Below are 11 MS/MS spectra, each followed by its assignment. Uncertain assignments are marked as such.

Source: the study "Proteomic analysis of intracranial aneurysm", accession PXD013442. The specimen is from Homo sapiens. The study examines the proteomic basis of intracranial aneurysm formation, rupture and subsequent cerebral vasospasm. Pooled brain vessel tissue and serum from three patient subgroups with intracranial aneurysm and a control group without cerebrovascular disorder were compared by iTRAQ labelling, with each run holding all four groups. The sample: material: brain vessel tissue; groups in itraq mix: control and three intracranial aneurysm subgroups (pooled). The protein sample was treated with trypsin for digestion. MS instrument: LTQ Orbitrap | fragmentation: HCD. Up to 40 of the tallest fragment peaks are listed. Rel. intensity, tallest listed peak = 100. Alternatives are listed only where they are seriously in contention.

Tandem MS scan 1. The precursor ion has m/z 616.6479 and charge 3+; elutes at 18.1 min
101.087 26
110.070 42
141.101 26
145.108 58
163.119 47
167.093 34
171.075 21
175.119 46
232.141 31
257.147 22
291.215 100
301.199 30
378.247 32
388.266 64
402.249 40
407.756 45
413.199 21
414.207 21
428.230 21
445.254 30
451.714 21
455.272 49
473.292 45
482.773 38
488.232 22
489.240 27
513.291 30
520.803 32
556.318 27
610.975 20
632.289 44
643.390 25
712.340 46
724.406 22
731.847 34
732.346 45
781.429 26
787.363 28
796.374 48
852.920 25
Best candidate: [iTRAQ4plex]-LQSIGTENTE[Carbamidomethyl]ENRR
Assignment confidence: 15%
Not ruled out: [iTRAQ4plex]-LQSIGTENTEE[Carbamidomethyl]NRR [15%]; [iTRAQ4plex]-LQSIGTE[Carbamidomethyl]NTEENRR [10%]
Same sequence; the site is what is uncertain.
Peak annotations for the first candidate: {"145.108": "whole tag", "175.119": "y1", "428.230": "y3-NH3", "455.272": "b3-H2O", "488.232": "y7++", "610.975": "prec-NH3+++", "643.390": "b5", "731.847": "y12++", "732.346": "y12++ isotope", "787.363": "y13-NH3++"}

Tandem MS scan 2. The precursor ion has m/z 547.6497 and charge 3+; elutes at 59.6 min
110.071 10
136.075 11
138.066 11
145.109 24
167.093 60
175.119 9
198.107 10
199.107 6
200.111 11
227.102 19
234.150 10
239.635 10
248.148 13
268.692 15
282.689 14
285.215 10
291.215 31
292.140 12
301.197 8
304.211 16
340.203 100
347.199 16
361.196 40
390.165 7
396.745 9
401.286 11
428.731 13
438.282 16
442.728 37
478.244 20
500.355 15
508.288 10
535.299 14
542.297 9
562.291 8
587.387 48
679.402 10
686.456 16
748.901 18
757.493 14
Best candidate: [iTRAQ4plex]-RH[Carbamidomethyl]PEYAVSVLLR
Assignment confidence: 70%
Peak annotations: {"110.071": "immonium H", "136.075": "immonium Y", "145.109": "whole tag", "175.119": "y1", "239.635": "b2-NH3++", "248.148": "b2++", "361.196": "b4++", "390.165": "internal-PEY", "401.286": "y3", "442.728": "b5++", "478.244": "b6++", "500.355": "y4", "562.291": "b8-H2O++", "587.387": "y5", "686.456": "y6", "757.493": "y7"}

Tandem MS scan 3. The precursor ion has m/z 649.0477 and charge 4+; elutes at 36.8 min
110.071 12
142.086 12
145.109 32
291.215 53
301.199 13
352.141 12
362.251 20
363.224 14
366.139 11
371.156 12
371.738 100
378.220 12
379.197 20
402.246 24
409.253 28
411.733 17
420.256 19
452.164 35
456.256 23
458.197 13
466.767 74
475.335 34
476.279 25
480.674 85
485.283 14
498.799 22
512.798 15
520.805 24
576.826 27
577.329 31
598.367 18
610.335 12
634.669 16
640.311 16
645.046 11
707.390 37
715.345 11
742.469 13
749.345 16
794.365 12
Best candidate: [iTRAQ4plex]-EC[Carbamidomethyl]C[Carbamidomethyl]HGDLLE[Carbamidomethyl]C[Carbamidomethyl]ADDRADLAK[iTRAQ4plex]
Assignment confidence: 20%
Not ruled out: [iTRAQ4plex]-EC[Carbamidomethyl]C[Carbamidomethyl]H[Carbamidomethyl]GDLLEC[Carbamidomethyl]ADDRADLAK[iTRAQ4plex] [10%]; [iTRAQ4plex]-EC[Carbamidomethyl]C[Carbamidomethyl]HGD[Carbamidomethyl]LLEC[Carbamidomethyl]ADDRADLAK[iTRAQ4plex] [5%]; [iTRAQ4plex]-EC[Carbamidomethyl]C[Carbamidomethyl]HGDLLEC[Carbamidomethyl]AD[Carbamidomethyl]DRADLAK[iTRAQ4plex] [5%]
Same sequence; the site is what is uncertain.
Peak annotations for the first candidate: {"110.071": "immonium H", "145.109": "whole tag", "291.215": "y1", "362.251": "y2", "366.139": "b4++", "409.253": "y6++", "452.164": "b6++", "456.256": "internal-RADL", "458.197": "internal-ADDR", "466.767": "y7++", "475.335": "y3"}

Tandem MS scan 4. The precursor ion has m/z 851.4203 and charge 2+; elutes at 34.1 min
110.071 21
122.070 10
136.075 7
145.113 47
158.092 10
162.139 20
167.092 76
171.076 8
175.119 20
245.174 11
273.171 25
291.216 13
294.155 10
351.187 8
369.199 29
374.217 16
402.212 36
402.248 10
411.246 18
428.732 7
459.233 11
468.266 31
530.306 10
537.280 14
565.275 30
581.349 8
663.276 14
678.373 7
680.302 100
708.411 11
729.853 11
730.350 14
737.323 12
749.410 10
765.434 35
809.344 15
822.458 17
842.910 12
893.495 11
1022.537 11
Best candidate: [iTRAQ4plex]-QEYDEAGPSIVH[Carbamidomethyl]R
Assignment confidence: 90%
Modifications: an iTRAQ 4-plex tag on the N-terminus and carbamidomethylation on H12; Monoisotopic mass: 1700.8240 Da; Cleavages seen: 11 of 12; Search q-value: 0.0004
Peak annotations: {"110.071": "immonium H", "136.075": "immonium Y", "158.092": "y1-NH3", "175.119": "y1", "245.174": "a1", "273.171": "b1", "294.155": "internal-VH[Carbamidomethyl]", "351.187": "y2-H2O", "369.199": "y2", "374.217": "a2", "402.212": "b2", "468.266": "y3", "537.280": "a3", "565.275": "b3", "581.349": "y4", "663.276": "b4-NH3", "680.302": "b4", "765.434": "y6", "809.344": "b5", "822.458": "y7", "842.910": "prec-NH3++", "893.495": "y8", "1022.537": "y9"}

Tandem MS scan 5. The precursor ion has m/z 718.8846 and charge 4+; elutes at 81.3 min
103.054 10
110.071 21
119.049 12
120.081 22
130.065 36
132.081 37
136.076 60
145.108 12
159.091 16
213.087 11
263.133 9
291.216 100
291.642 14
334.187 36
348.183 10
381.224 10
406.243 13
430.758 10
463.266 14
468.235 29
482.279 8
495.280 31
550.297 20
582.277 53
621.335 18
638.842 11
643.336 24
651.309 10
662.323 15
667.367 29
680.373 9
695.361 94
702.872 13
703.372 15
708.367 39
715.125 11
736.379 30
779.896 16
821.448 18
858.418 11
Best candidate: [iTRAQ4plex]-TNEK[iTRAQ4plex]VELQELNDRFANYIDK[iTRAQ4plex] isolated at M+1
Assignment confidence: 65%
Not ruled out: [iTRAQ4plex]-TNEK[iTRAQ4plex]VELQELN[Deamidated]DRFANYIDK[iTRAQ4plex] [20%]
The extra dalton could be deamidation or an isotope peak.
Peak annotations for the first candidate: {"120.081": "immonium F", "136.076": "immonium Y", "145.108": "whole tag", "291.216": "y1", "381.224": "b4++", "406.243": "y2", "430.758": "b5++", "495.280": "b6++", "643.336": "y9++", "680.373": "b9++"}

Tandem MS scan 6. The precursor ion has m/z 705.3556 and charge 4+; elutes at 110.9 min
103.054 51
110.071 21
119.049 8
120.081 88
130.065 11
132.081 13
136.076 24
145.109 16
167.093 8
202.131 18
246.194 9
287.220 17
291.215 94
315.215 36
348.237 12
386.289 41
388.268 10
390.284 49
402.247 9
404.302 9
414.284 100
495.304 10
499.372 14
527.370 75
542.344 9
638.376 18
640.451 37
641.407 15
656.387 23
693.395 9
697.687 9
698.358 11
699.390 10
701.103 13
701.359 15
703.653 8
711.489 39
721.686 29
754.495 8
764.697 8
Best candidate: [iTRAQ4plex]-GLVLIAFSQYLQQC[Carbamidomethyl]PFDEHVK[iTRAQ4plex] + a calcium ion in place of two protons (+37.947 Da) (site open)
Assignment confidence: 40%
Peak annotations: {"110.071": "immonium H", "120.081": "immonium F", "136.076": "immonium Y", "145.109": "whole tag", "202.131": "b1", "287.220": "a2", "291.215": "y1", "315.215": "b2", "386.289": "a3", "390.284": "y2", "414.284": "b3", "499.372": "a4", "527.370": "b4", "638.376": "y4-H2O", "640.451": "b5", "656.387": "y4", "701.103": "prec-NH3++++", "701.359": "prec-NH3++++ isotope", "711.489": "b6", "764.697": "y17+++"}

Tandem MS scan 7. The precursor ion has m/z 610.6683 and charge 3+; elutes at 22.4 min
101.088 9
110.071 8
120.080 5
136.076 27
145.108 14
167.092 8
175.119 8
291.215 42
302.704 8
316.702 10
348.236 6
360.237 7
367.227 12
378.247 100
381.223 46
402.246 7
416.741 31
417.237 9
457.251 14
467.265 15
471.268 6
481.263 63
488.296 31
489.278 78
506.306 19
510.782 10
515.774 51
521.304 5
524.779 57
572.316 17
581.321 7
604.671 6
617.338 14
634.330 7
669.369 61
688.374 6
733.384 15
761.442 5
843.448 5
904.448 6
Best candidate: [iTRAQ4plex]-SK[iTRAQ4plex]AE[Carbamidomethyl]AESLYQSK[iTRAQ4plex]
Assignment confidence: 60%
Peak annotations: {"136.076": "immonium Y", "145.108": "whole tag", "291.215": "y1", "360.237": "y2-H2O", "378.247": "y2", "381.223": "b4++", "416.741": "b5++", "481.263": "b6++", "488.296": "y3-H2O", "489.278": "y3-NH3", "506.306": "y3", "515.774": "b7-H2O++", "524.779": "b7++", "572.316": "b8-H2O++", "581.321": "b8++", "604.671": "prec-H2O+++", "669.369": "y4", "761.442": "b4"}

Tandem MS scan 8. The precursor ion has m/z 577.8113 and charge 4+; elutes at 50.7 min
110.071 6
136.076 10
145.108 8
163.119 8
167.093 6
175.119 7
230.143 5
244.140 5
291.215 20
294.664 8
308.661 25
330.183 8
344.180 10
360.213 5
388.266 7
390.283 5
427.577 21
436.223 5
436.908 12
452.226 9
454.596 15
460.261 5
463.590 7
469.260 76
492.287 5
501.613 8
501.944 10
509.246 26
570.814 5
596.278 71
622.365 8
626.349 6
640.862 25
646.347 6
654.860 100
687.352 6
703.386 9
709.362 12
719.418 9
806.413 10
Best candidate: [iTRAQ4plex]-RE[Carbamidomethyl]EAPSLRPAPPPISGGGYR
Assignment confidence: 55%
Not ruled out: [iTRAQ4plex]-REE[Carbamidomethyl]APSLRPAPPPISGGGYR [20%]
Same sequence; the site is what is uncertain.
Peak annotations for the first candidate: {"136.076": "immonium Y", "145.108": "whole tag", "175.119": "y1", "244.140": "b2++", "308.661": "b3++", "344.180": "b4++", "436.223": "b6++", "436.908": "b10+++", "452.226": "y4", "469.260": "b11+++", "501.613": "b12+++", "501.944": "b12+++ isotope", "509.246": "y5", "570.814": "b8++", "596.278": "y6", "622.365": "internal-PSLRPA", "646.347": "b10-NH3++", "654.860": "b10++", "687.352": "b4", "703.386": "b11++", "709.362": "y7", "806.413": "y8"}

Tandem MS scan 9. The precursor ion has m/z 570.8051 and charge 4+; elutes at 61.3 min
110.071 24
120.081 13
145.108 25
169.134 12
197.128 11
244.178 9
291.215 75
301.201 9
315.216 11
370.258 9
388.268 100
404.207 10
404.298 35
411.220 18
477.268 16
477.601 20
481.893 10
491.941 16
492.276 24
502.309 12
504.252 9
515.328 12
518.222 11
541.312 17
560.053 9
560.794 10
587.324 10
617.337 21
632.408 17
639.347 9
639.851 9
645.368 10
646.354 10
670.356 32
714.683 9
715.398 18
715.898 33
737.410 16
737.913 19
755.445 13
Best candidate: [iTRAQ4plex]-VAPEEHPVLLTEAPLNPK[iTRAQ4plex], carrying a calcium ion in place of two protons (+37.947 Da) at an undetermined site
Assignment confidence: 90%
Peak annotations: {"110.071": "immonium H", "145.108": "whole tag", "169.134": "internal-PV-CO", "197.128": "internal-PV", "244.178": "b1", "291.215": "y1", "315.216": "b2", "370.258": "y2-H2O", "388.268": "y2", "404.207": "b6++", "502.309": "y3", "541.312": "b4", "639.347": "y10++", "639.851": "y10++ isotope", "670.356": "b5", "737.410": "y12++", "737.913": "y12++ isotope"}

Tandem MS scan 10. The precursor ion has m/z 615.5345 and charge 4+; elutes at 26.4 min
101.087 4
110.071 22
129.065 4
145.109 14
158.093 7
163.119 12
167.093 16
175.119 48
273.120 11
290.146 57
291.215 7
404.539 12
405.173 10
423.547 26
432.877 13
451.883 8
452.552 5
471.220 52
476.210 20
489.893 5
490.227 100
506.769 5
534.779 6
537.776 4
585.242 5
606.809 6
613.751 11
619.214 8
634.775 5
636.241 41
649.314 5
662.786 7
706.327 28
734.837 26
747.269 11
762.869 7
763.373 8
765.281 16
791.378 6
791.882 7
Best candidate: [iTRAQ4plex]-VH[Carbamidomethyl]K[iTRAQ4plex]EC[Carbamidomethyl]C[Carbamidomethyl]HGDLLEC[Carbamidomethyl]ADDR
Assignment confidence: 30%
Not ruled out: [iTRAQ4plex]-VHK[iTRAQ4plex]EC[Carbamidomethyl]C[Carbamidomethyl]H[Carbamidomethyl]GDLLEC[Carbamidomethyl]ADDR [30%]; [iTRAQ4plex]-VHK[iTRAQ4plex]E[Carbamidomethyl]C[Carbamidomethyl]C[Carbamidomethyl]HGDLLEC[Carbamidomethyl]ADDR [10%]
Same sequence; the site is what is uncertain.
Peak annotations for the first candidate: {"110.071": "immonium H", "145.109": "whole tag", "158.093": "y1-NH3", "175.119": "y1", "273.120": "y2-NH3", "290.146": "y2", "405.173": "y3", "432.877": "b7+++", "451.883": "b8+++", "476.210": "y4", "490.227": "b9+++", "619.214": "y5-NH3", "636.241": "y5", "734.837": "b9++", "747.269": "y6-H2O", "765.281": "y6", "791.378": "b10++", "791.882": "b10++ isotope"}

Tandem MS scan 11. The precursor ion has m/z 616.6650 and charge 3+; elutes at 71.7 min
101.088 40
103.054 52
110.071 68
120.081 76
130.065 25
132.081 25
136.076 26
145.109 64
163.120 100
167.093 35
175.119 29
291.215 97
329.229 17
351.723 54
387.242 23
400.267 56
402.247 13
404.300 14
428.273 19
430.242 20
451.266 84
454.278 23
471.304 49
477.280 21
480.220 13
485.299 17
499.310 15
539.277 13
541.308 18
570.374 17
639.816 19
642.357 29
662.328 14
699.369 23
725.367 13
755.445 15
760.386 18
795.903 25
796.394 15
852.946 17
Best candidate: [iTRAQ4plex]-LAADVGK[Glutaryl]AGAEREFR
Assignment confidence: 25%
Not ruled out: [iTRAQ4plex]-VGEGSYGTVMK[iTRAQ4plex]C[Carbamidomethyl]K[iTRAQ4plex] [15%]
Different peptides fit this precursor.
Peak annotations for the first candidate: {"120.081": "immonium F", "145.109": "whole tag", "175.119": "y1", "329.229": "b2", "400.267": "b3", "699.369": "b12++", "760.386": "y13++", "795.903": "y14++"}